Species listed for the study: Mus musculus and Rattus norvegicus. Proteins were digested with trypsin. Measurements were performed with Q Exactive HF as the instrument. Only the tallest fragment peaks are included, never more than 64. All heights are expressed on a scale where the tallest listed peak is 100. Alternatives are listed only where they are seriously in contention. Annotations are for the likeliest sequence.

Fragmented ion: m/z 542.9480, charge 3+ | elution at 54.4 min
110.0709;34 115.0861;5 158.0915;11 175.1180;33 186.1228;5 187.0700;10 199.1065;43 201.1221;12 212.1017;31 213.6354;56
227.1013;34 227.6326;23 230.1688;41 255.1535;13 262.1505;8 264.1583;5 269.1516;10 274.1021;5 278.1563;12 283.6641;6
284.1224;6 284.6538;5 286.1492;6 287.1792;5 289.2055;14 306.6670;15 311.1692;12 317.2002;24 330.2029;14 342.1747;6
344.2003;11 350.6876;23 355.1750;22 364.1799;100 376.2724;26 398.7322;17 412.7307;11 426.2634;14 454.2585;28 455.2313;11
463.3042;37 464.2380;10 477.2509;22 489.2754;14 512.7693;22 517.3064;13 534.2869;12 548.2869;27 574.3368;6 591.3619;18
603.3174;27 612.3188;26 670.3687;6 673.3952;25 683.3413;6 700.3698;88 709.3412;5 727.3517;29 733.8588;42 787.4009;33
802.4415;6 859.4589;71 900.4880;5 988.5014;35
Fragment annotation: y_1 +R = 175.12, y_2 +S = 262.15, y_4 +VQ = 489.28, y_5 +N = 603.32, y_6 +P = 700.37, y_6++ = 350.69, y_7 +S = 787.40, y_8 +L = 900.49, b_1 +(tmt)-S = 317.20, b_2 +H = 454.26, b_2++ = 227.63, b_3++ +T = 278.16, b_4++ +G = 306.67, b_5 +D = 727.35, b_5++ = 364.18, b_7++ +LS = 464.24, b_11++ = 683.34, y_1-NH3 = 158.09, y_6-NH3++ = 342.17, b_3-H2O++ = 269.15, b_5-H2O = 709.34, b_5-H2O++ = 355.18, b_7-H2O++ = 455.23, a_1 = 289.21, a_2 = 426.26, int. LS = 201.12, int. PN = 212.10, int. TGD = 274.10, int. PNV = 311.17, imm. H = 110.07, tag ion = 230.17
Call: (tmt)-SHTGDLSPNVQSR, confident, 99%
PTMs: a TMT 6/10/11-plex tag on the N-terminus; Formula: C64[13C]4H112N21[15N]O24; Mass error: -6.3 ppm; Backbone bonds with an ion: 11 of 12; Neutral mass: 1625.822 Da